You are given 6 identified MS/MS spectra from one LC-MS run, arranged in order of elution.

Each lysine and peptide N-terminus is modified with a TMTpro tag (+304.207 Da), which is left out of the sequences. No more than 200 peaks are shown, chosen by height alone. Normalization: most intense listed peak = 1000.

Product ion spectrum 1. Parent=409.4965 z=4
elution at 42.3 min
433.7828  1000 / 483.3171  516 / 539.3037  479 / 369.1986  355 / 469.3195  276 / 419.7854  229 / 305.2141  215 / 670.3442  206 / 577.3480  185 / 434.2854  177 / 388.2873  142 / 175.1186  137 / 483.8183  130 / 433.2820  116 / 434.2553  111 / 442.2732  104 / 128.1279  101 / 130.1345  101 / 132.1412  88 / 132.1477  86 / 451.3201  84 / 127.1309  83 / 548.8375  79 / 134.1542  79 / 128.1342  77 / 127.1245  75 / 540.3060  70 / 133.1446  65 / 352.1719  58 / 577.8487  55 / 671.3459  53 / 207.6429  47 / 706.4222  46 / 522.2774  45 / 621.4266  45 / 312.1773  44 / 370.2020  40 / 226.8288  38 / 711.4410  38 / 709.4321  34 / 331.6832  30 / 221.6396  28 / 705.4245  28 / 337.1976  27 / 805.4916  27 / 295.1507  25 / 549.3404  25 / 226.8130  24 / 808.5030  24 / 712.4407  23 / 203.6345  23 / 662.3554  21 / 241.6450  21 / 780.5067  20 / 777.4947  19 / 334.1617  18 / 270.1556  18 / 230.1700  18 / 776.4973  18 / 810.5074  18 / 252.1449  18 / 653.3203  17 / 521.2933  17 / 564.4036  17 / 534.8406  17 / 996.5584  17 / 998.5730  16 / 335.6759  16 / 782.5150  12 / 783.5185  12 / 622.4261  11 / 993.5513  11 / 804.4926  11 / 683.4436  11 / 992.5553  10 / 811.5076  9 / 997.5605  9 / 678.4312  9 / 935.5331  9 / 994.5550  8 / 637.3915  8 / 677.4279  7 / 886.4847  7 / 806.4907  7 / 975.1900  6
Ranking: {"EKVMGIGHR": "very high"}
Precursor error: -0.9 ppm | Protein match: Citrate synthase (citZ, Q6MQB4) | Residues: 258-266 | Observed mass: 1633.957 Da
Labelled peaks: 127.1245 tag reporter, 127.1309 tag reporter, 128.1279 tag reporter, 128.1342 tag reporter, 130.1345 tag reporter, 132.1412 tag reporter, 132.1477 tag reporter, 133.1446 tag reporter, 134.1542 tag reporter, 175.1186 y1, 241.6450 y4^2, 270.1556 y5^2, 295.1507 y2-17, 305.2141 tag ion, 312.1773 y2, 335.6759 y6^2, 352.1719 y3-17, 369.1986 y3, 370.2020 y3 M+1, 433.7828 b2^2, 434.2553 b1, 434.2854 b2^2 M+1, 483.3171 b3^2, 483.8183 b3^2 M+1, 522.2774 y5-17, 539.3037 y5, 540.3060 y5 M+1, 548.8375 b4^2, 549.3404 b4^2 M+1, 577.3480 b5^2, 577.8487 b5^2 M+1, 653.3203 y6-17, 670.3442 y6, 671.3459 y6 M+1

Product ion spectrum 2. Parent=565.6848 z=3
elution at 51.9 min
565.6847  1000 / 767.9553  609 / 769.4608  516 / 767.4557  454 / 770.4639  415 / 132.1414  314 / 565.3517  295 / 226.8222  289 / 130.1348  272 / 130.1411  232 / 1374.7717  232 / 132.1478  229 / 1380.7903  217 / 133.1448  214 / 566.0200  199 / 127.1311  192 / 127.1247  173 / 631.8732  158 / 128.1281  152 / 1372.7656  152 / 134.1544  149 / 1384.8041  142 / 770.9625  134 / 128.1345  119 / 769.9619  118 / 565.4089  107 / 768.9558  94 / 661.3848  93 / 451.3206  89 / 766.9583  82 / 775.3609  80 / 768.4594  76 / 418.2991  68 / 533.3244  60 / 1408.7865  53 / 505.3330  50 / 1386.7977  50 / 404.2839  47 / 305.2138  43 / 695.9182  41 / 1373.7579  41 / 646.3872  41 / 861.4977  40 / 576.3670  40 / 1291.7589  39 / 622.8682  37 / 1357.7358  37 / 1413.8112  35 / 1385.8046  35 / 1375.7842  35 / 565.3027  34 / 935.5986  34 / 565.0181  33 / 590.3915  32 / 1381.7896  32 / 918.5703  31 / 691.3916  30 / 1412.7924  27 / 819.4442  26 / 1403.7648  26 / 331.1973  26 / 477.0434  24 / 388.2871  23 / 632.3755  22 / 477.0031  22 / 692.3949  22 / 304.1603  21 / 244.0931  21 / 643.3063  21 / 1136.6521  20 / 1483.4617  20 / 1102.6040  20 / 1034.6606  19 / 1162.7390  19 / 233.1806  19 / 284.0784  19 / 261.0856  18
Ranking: {"VEQVTNLRK": "high"}
Precursor error: -0.6 ppm | Protein match: Large ribosomal subunit protein uL10 (rplJ, Q6MJ05) | Residues: 40-48 | Observed mass: 1694.033 Da
Labelled peaks: 127.1247 tag reporter, 127.1311 tag reporter, 128.1281 tag reporter, 128.1345 tag reporter, 130.1348 tag reporter, 130.1411 tag reporter, 132.1414 tag reporter, 132.1478 tag reporter, 133.1448 tag reporter, 134.1544 tag reporter, 305.2138 tag ion, 404.2839 b1, 451.3206 y1, 505.3330 a2, 533.3244 b2, 565.6847 prec^3, 566.0200 prec^3 M+1, 590.3915 y2-17, 622.8682 b8^2, 646.3872 y8^2, 661.3848 b3, 861.4977 b5, 918.5703 y5-17, 935.5986 y5, 1034.6606 y6, 1291.7589 y8

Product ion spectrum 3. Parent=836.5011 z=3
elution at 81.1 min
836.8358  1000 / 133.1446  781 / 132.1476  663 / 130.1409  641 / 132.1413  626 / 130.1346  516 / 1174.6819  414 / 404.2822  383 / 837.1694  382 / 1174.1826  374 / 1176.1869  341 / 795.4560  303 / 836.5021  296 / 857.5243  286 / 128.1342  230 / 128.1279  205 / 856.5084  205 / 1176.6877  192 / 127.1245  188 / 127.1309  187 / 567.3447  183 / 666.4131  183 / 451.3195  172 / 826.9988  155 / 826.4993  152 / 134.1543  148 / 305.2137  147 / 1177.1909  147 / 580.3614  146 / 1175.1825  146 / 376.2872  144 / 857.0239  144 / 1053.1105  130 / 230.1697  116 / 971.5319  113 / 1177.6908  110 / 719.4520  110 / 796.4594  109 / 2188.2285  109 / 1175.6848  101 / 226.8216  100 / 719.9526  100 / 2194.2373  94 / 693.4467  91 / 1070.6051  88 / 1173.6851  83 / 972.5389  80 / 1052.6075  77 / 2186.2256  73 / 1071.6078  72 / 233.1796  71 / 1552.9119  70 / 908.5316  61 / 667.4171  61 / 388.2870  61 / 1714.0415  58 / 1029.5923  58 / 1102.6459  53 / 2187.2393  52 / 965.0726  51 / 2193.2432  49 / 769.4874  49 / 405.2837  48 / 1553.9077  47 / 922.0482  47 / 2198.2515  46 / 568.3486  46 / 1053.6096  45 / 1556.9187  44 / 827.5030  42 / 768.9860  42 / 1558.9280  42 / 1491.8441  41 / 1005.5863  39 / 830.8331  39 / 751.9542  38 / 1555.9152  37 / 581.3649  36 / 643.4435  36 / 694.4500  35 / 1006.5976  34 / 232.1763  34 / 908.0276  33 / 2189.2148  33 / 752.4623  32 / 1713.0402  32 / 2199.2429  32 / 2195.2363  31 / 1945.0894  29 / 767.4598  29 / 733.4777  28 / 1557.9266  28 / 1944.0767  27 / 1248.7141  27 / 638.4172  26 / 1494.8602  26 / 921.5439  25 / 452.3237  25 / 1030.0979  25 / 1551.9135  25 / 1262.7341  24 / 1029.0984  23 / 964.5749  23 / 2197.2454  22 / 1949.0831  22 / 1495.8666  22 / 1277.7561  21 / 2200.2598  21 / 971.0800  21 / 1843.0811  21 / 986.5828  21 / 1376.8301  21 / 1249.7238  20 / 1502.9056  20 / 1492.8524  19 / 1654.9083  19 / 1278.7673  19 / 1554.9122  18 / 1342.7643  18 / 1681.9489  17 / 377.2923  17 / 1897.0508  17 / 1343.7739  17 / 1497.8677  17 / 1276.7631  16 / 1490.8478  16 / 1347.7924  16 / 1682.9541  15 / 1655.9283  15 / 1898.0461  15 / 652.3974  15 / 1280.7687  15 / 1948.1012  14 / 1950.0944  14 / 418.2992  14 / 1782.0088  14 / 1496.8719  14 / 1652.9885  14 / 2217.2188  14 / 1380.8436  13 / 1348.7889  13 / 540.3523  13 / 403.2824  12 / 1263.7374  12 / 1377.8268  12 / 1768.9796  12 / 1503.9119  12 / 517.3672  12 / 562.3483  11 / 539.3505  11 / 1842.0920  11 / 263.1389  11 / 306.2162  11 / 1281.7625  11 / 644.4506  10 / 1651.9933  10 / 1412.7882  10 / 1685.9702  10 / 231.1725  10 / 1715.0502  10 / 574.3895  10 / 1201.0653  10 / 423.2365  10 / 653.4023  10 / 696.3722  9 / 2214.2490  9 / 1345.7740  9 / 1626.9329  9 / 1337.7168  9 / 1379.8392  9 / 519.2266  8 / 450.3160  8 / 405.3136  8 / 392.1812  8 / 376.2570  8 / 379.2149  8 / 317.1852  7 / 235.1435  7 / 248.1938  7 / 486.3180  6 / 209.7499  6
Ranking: {"VYVEPLKVDYLEK": "very high"}
Precursor error: -2.1 ppm | Protein match: Carbamoyl-phosphate synthase (carB, Q6MPJ5) | Residues: 64-76 | Observed mass: 2506.481 Da
Labelled peaks: 127.1245 tag reporter, 127.1309 tag reporter, 128.1279 tag reporter, 128.1342 tag reporter, 130.1346 tag reporter, 130.1409 tag reporter, 132.1413 tag reporter, 132.1476 tag reporter, 133.1446 tag reporter, 134.1543 tag reporter, 235.1435 int YV-28, 263.1389 int YV, 305.2137 tag ion, 306.2162 tag ion M+1, 376.2872 a1, 377.2923 a1 M+1, 392.1812 int YVE, 404.2822 b1, 405.2837 b1 M+1, 451.3195 y1, 452.3237 y1 M+1, 539.3505 a2, 562.3483 y2-18, 567.3447 b2, 568.3486 b2 M+1, 580.3614 y2, 581.3649 y2 M+1, 638.4172 a3, 643.4435 int PLK, 644.4506 int PLK M+1, 666.4131 b3, 667.4171 b3 M+1, 693.4467 y3, 694.4500 y3 M+1, 719.4520 b7^2, 719.9526 b7^2 M+1, 751.9542 y7^2, 752.4623 y7^2 M+1, 767.4598 a4, 768.9860 b8^2, 769.4874 b8^2 M+1, 795.4560 b4, 796.4594 b4 M+1, 826.4993 b9^2, 826.9988 b9^2 M+1, 827.5030 b9^2 M+2, 830.8331 prec-17^3, 836.5021 prec^3, 856.5084 y4, 857.0239 y9^2, 857.5243 y9^2 M+1, 908.0276 b10^2, 908.5316 b10^2 M+1, 921.5439 y10^2, 922.0482 y10^2 M+1, 964.5749 b11^2, 965.0726 b11^2 M+1, 971.0800 y11^2, 971.5319 y5, 972.5389 y5 M+1, 1005.5863 b6, 1006.5976 b6 M+1, 1029.0984 b12^2, 1052.6075 y12^2, 1053.1105 y12^2 M+1, 1053.6096 y12^2 M+2, 1070.6051 y6, 1071.6078 y6 M+1, 1502.9056 y7, 1503.9119 y7 M+1, 1651.9933 b9, 1652.9885 b9 M+1, 1713.0402 y9, 1714.0415 y9 M+1, 1715.0502 y9 M+2, 1842.0920 y10, 1843.0811 y10 M+1

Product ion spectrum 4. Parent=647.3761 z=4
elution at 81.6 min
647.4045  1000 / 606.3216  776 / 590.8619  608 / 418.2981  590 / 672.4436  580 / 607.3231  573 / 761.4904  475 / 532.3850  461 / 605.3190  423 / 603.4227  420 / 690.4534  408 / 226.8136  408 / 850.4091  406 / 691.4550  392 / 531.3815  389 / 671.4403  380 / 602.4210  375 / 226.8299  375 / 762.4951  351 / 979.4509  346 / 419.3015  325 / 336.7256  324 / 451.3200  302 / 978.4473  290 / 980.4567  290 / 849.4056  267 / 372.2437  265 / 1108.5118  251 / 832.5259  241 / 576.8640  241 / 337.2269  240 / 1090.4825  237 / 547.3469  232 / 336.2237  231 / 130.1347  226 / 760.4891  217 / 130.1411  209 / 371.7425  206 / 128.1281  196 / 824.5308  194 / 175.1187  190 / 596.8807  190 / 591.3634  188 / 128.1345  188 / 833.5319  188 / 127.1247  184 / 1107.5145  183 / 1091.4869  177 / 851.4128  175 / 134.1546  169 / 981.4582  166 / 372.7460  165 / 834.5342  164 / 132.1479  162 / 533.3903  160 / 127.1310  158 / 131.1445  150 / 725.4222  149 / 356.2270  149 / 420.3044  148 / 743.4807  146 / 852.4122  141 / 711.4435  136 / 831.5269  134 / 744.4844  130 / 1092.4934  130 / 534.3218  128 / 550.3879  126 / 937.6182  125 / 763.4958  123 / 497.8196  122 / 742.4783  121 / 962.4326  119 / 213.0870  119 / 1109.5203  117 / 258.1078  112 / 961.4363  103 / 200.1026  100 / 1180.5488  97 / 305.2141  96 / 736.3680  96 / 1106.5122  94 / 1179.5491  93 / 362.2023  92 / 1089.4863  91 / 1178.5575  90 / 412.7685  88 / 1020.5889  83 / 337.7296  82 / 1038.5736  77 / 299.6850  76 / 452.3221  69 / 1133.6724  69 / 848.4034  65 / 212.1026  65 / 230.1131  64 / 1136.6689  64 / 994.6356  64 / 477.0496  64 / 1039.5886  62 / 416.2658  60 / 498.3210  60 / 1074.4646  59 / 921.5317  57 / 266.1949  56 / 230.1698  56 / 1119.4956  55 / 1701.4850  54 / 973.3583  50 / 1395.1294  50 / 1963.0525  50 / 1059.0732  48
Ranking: {"VHGLILGPTQEVPDFEVK": "high"}
Precursor error: +1.5 ppm | Protein match: Replication restart protein PriA (priA, Q6MGZ0) | Residues: 44-61 | Observed mass: 2585.475 Da
Labelled peaks: 127.1247 tag reporter, 127.1310 tag reporter, 128.1281 tag reporter, 128.1345 tag reporter, 130.1347 tag reporter, 130.1411 tag reporter, 131.1445 tag reporter, 132.1479 tag reporter, 134.1546 tag reporter, 299.6850 b3^2, 305.2141 tag ion, 356.2270 b4^2, 412.7685 b5^2, 451.3200 y1, 452.3221 y1 M+1, 497.8196 b7^2, 498.3210 b7^2 M+1, 550.3879 y2, 711.4435 b4, 725.4222 b11^2, 824.5308 b5, 937.6182 b6, 994.6356 b7, 1038.5736 y6
Likely interfering peptide: LLASAAQENEPFWR, charge 3, m/z 646.01; its peaks: 175.1187 y1, 531.3815 b2, 602.4210 b3, 605.3190 y4, 760.4891 b5, 831.5269 b6, 848.4034 y6

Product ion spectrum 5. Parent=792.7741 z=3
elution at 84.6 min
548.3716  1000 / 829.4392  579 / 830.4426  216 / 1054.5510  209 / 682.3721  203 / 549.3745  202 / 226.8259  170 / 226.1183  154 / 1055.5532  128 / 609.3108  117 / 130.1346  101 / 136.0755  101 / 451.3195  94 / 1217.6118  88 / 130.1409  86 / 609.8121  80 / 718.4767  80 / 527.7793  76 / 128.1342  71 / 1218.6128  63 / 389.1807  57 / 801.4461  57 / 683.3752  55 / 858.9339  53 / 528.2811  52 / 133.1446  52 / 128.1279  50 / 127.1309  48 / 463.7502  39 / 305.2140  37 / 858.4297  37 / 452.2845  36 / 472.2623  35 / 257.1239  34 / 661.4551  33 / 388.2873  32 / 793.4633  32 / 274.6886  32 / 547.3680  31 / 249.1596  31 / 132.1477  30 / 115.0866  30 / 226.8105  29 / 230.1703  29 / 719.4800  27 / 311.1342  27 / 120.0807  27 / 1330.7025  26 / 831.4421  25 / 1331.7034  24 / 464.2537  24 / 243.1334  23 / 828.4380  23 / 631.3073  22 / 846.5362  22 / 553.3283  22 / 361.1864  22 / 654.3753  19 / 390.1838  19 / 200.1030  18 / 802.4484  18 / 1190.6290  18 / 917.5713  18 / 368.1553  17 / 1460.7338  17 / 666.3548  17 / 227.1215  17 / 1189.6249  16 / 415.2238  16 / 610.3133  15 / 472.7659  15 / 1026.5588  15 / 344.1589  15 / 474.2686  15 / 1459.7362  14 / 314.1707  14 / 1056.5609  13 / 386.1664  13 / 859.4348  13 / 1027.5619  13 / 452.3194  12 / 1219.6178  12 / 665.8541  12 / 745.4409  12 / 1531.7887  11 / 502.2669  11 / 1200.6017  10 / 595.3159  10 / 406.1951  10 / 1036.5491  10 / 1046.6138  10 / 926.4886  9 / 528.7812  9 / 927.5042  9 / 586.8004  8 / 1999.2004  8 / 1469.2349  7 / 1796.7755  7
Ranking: {"FTEFPQYIEAQGIPK": "very high"}
Precursor error: -0.7 ppm | Protein match: tRNA uridine(34) hydroxylase (trhO, Q6ML86) | Residues: 159-173 | Observed mass: 2375.300 Da
Labelled peaks: 120.0807 Imm-F, 127.1309 tag reporter, 128.1279 tag reporter, 128.1342 tag reporter, 130.1346 tag reporter, 130.1409 tag reporter, 132.1477 tag reporter, 133.1446 tag reporter, 136.0755 Imm-Y, 200.1030 int AQ, 226.1183 int PQ, 227.1215 int PQ M+1, 243.1334 int IE, 257.1239 int AQG, 274.6886 y2^2, 305.2140 tag ion, 314.1707 int IEA, 386.1664 int EAQG, 389.1807 int PQY, 390.1838 int PQY M+1, 406.1951 int YIE, 451.3195 y1, 452.2845 b1, 452.3194 y1 M+1, 502.2669 int PQYI, 548.3716 y2, 549.3745 y2 M+1, 553.3283 b2, 631.3073 int PQYIE, 654.3753 a3, 661.4551 y3, 682.3721 b3, 683.3752 b3 M+1, 718.4767 y4, 719.4800 y4 M+1, 801.4461 a4, 802.4484 a4 M+1, 829.4392 b4, 830.4426 b4 M+1, 831.4421 b4 M+2, 846.5362 y5, 917.5713 y6, 926.4886 b5, 1026.5588 a6, 1027.5619 a6 M+1, 1036.5491 b6-18, 1046.6138 y7, 1054.5510 b6, 1055.5532 b6 M+1, 1056.5609 b6 M+2, 1189.6249 a7, 1190.6290 a7 M+1, 1217.6118 b7, 1218.6128 b7 M+1, 1219.6178 b7 M+2, 1330.7025 b8, 1331.7034 b8 M+1, 1459.7362 b9, 1460.7338 b9 M+1

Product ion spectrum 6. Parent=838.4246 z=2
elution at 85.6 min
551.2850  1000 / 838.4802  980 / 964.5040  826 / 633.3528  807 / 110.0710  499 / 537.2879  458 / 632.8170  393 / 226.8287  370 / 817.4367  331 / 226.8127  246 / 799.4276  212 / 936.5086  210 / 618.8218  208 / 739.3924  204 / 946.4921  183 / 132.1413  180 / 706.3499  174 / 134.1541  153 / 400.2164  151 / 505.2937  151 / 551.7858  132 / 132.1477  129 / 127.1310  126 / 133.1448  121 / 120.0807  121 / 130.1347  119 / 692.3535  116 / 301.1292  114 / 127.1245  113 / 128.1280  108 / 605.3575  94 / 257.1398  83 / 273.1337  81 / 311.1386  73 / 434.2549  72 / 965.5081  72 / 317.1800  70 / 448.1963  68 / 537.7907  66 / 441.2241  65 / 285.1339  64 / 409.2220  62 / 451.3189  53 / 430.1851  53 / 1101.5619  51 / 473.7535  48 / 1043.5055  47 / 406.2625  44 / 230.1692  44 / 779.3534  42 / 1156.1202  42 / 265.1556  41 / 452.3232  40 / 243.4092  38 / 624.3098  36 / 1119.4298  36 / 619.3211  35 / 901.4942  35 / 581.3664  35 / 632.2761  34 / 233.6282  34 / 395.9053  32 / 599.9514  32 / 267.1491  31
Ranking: {"EAQPSFHYFFV": "very high"}
Precursor error: -1.2 ppm | Protein match: Cyclic nucleotide-binding domain-containing protein (Bd3374, Q6MI06) | Residues: 465-475 | Observed mass: 1674.835 Da
Labelled peaks: 110.0710 Imm-H, 120.0807 Imm-F, 127.1245 tag reporter, 127.1310 tag reporter, 128.1280 tag reporter, 130.1347 tag reporter, 132.1413 tag reporter, 132.1477 tag reporter, 133.1448 tag reporter, 134.1541 tag reporter, 257.1398 int FH-28, 265.1556 y2, 273.1337 int HY-28, 285.1339 int FH, 301.1292 int HY, 311.1386 int YF, 406.2625 a1, 434.2549 b1, 448.1963 int FHY, 505.2937 b2, 551.2850 b7^2, 551.7858 b7^2 M+1, 605.3575 a3, 624.3098 b8-17^2, 632.8170 b8^2, 633.3528 b3, 706.3499 b9^2, 779.3534 int PSFHYF, 799.4276 b5-18, 817.4367 b5, 936.5086 a6, 946.4921 b6-18, 964.5040 b6, 965.5081 b6 M+1, 1043.5055 y8, 1101.5619 b7

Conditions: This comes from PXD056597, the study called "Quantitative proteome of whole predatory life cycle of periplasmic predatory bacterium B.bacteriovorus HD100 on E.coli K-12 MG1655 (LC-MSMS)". Material from Bdellovibrio bacteriovorus HD100 was analysed. Sample details: strain: HD100 and K-12 MG1655; material: cell pellet; genotype: wild type; medium: Ca/HEPES buffer. Protein digestion was performed with trypsin. Measured on Orbitrap Fusion Lumos.